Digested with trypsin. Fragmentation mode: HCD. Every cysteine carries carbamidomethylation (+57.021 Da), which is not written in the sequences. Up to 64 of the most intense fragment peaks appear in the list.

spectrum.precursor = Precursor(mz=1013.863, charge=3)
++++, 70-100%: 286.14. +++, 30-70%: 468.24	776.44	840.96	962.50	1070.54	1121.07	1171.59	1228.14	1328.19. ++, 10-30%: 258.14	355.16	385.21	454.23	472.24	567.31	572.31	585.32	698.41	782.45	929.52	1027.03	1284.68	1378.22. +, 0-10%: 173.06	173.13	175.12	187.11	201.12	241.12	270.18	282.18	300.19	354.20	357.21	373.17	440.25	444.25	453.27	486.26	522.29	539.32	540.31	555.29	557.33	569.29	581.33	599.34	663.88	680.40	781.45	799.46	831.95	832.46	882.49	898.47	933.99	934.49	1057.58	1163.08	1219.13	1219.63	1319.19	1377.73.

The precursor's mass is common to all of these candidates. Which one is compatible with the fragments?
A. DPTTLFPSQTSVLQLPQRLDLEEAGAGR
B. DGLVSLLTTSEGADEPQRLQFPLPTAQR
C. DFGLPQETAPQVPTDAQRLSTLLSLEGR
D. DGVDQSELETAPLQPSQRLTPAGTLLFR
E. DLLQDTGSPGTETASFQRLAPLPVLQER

Candidate B: DGLVSLLTTSEGADEPQRLQFPLPTAQR. The counts of b and y ions that match are 1 for A, 26 for B, 1 for C, 2 for D and 2 for E.

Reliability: near certain, 99%
Peaks accounted for:
175.12: y1 +R
572.31: y5
782.45: y7 +PL
929.52: y8 +F
1057.58: y9 +Q
663.88: y11 2+ +RL
776.44: y13 2+ +PQ
840.96: y14 2+ +E
898.47: y15 2+ +D
933.99: y16 2+ +A
962.50: y17 2+ +G
1027.03: y18 2+ +E
1070.54: y19 2+ +S
1121.07: y20 2+ +T
1171.59: y21 2+ +T
1228.14: y22 2+ +L
1284.68: y23 2+ +L
1328.19: y24 2+ +S
1377.73: y25 2+ +V
173.06: b2 +DG
286.14: b3 +L
385.21: b4 +V
472.24: b5 +S
585.32: b6 +L
698.41: b7 +L
799.46: b8 +T
555.29: y5-NH3
831.95: y14-H2O 2+
1163.08: y21-NH3 2+
1219.13: y22-H2O 2+
1219.63: y22-NH3 2+
1319.19: y24-H2O 2+
454.23: b5-H2O
567.31: b6-H2O
680.40: b7-H2O
781.45: b8-H2O
882.49: b9-H2O
258.14: a3
357.21: a4
444.25: a5
557.33: a6
173.13: internal SL-CO
187.11: internal VS
201.12: internal SL
270.18: internal GLV
282.18: internal LVS-H2O
300.19: internal LVS
355.16: internal EPQ
832.46: y14-H2O 2+ isotope
934.49: y16 2+ isotope
1378.22: y25 2+ isotope